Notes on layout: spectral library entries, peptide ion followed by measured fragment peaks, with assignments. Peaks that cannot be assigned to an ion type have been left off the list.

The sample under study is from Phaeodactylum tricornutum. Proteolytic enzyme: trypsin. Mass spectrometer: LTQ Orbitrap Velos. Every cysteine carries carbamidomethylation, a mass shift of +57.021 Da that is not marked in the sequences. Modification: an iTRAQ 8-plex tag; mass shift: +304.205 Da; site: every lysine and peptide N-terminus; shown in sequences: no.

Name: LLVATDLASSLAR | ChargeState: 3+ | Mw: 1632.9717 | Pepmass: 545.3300
# MZ	rel. int.	label
531.377	100	b(2)
604.341	82	y(6)
533.304	66	y(5)
630.446	61	b(3)
418.293	56	b(1)
917.557	46	b(6)
717.424	33	y(7)
832.451	31	y(8)
933.500	27	y(9)
701.483	22	b(4)
1004.537	18	y(10)
446.272	16	y(4)
175.119	12	y(1)
270.109	10	int(ATD-H2O)
217.082	7	int(TD)
503.383	7	a(2)
246.156	7	y(2)
986.525	6	y(10)-H2O
359.241	6	y(3)
288.119	6	int(ATD)
201.123	6	int(SL)
899.552	4	b(6)-H2O
586.330	4	y(6)-H2O
602.452	4	a(3)
390.298	3	a(1)
171.114	3	int(VA)
515.293	3	y(5)-H2O
915.486	3	y(9)-H2O
784.520	3	b(5)-H2O
229.131	3	y(2)-NH3
Probability: 99%

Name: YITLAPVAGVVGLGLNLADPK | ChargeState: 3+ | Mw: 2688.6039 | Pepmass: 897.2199
# MZ	rel. int.	label
548.367	100	y(2)
645.390	61	y(3)-H2O
734.431	46	y(4)
866.527	38	b(5)
1131.664	37	y(8)
961.560	36	y(6)
663.394	31	y(3)
1388.843	26	b(11)
1190.705	23	b(9)
1301.771	19	y(10)
891.538	19	prec-NH3^3
1289.779	19	b(10)
847.519	17	y(5)
1074.646	15	y(7)
451.314	14	y(1)
1062.641	13	b(7)
1445.870	8	b(12)
1558.973	7	b(13)
891.207	7	prec-H2O^3
651.387	7	y(10)^2
795.495	6	b(4)
1400.841	6	y(11)
Probability: 90%

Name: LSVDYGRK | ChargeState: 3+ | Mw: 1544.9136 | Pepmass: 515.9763
# MZ	rel. int.	label
414.254	100	y(4)^2
719.421	48	b(4)
701.410	23	b(4)-H2O
418.293	20	b(1)
451.315	14	y(1)
564.816	14	y(7)^2
305.210	14	cleaved tag
505.327	9	b(2)
136.076	9	immonium Y
590.396	6	y(2)-NH3
647.409	6	y(3)-NH3
471.767	5	y(5)^2
Probability: 99%

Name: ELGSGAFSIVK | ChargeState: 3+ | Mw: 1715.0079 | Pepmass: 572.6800
# MZ	rel. int.	label
550.385	100	y(2)
451.316	69	y(1)
819.449	54	b(6)
1035.539	37	b(8)-H2O
1053.549	26	b(8)
750.499	22	y(4)
966.517	18	b(7)
663.469	18	y(3)
748.411	18	b(5)
566.672	15	prec-H2O^3
1166.627	8	b(9)
305.209	7	cleaved tag
897.568	7	y(5)
275.697	6	y(2)^2
Probability: 99%

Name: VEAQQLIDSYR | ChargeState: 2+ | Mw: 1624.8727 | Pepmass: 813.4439
# MZ	rel. int.	label
425.214	100	y(3)
404.278	46	b(1)
175.119	39	y(1)
1222.605	37	y(10)
1093.563	31	y(9)
533.320	28	b(2)
860.475	16	b(5)
136.076	14	immonium Y
540.240	14	y(4)
766.410	13	y(6)
376.284	12	a(1)
732.418	12	b(4)
604.359	11	b(3)
653.329	11	y(5)
321.156	11	y(2)-NH3
1022.525	10	y(8)
894.467	10	y(7)
338.182	9	y(2)
328.160	9	int(AQQ)
973.558	8	b(6)
158.092	7	y(1)-NH3
457.204	7	int(EAQQ)
257.124	7	int(QQ)
Probability: 99%